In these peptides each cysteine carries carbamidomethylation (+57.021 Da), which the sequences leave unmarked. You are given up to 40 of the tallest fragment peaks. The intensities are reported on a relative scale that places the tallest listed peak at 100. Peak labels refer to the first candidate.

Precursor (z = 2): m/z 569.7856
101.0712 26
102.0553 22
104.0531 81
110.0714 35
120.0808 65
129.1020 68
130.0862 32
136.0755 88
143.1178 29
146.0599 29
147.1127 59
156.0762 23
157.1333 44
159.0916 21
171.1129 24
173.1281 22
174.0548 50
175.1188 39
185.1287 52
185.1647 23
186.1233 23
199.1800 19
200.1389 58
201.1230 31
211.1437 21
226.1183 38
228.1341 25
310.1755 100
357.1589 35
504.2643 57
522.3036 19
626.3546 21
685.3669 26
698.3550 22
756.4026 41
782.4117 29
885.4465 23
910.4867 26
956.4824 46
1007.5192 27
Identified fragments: 147.1127 is y1 | 310.1755 is y2 | 782.4117 is y6 | 1007.5192 is y8 | 504.2643 is y8(2+) | 357.1589 is b3 | 129.1020 is y1-H2O | 130.0862 is y1-NH3 | 698.3550 is internal PQMLLD | 101.0712 is immonium Q | 104.0531 is immonium M | 136.0755 is immonium Y
Suggested sequence: MPQMLLDYK
Confidence in the match: 99%
Formula: C51H83N11O14S2
Theoretical neutral mass: 1137.5562 Da
Precursor mass error: +0.4 ppm
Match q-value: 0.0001
Species: Arabidopsis thaliana
Observed mass: 1137.557 Da

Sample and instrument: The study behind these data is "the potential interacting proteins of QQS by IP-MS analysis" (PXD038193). The sample was taken from Arabidopsis thaliana. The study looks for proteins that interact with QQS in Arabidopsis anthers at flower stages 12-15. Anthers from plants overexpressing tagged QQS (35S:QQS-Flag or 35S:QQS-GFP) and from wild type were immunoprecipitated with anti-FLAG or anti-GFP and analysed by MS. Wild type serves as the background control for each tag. Experimental condition: material: anthers; time: flower stage 12-15; genotype: QQS overexpression (35S:QQS-GFP); extract: anti-GFP immunoprecipitation. Digested with trypsin. Fragment spectra were generated by HCD and measured on LTQ.